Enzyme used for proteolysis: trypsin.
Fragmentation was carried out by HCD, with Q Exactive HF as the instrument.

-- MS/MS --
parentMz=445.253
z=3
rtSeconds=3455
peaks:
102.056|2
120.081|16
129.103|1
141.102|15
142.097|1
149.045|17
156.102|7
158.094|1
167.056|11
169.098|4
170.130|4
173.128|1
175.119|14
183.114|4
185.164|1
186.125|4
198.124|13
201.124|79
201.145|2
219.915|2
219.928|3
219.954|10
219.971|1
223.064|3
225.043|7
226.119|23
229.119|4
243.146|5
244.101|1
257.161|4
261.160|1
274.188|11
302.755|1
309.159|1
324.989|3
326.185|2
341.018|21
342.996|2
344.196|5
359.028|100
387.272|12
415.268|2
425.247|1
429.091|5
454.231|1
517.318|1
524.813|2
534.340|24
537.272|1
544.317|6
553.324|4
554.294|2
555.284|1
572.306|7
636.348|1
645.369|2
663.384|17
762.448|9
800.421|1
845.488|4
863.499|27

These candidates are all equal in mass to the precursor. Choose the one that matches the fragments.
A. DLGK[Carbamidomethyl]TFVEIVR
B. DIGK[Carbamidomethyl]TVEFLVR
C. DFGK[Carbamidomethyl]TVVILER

Candidate B. b and y ions that find a matching peak: 9 for A, 12 for B and 2 for C.

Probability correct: 0.90
Annotated peaks: 102.056 immonium E | 120.081 immonium F | 158.094 y1-NH3 | 175.119 y1 | 201.124 a2 | 229.119 b2 | 243.146 int. GK[Carbamidomethyl] | 257.161 y2-NH3 | 261.160 int. FL | 274.188 y2 | 326.185 int. GK[Carbamidomethyl]T-H2O | 344.196 int. GK[Carbamidomethyl]T | 387.272 y3 | 454.231 b4-NH3 | 517.318 y4-NH3 | 524.813 y8²⁺ | 534.340 y4 | 544.317 y9-H2O²⁺ | 553.324 y9²⁺ | 554.294 b5-H2O | 555.284 b5-NH3 | 572.306 b5 | 645.369 y5-H2O | 663.384 y5 | 762.448 y6 | 800.421 b7 | 845.488 y7-H2O | 863.499 y7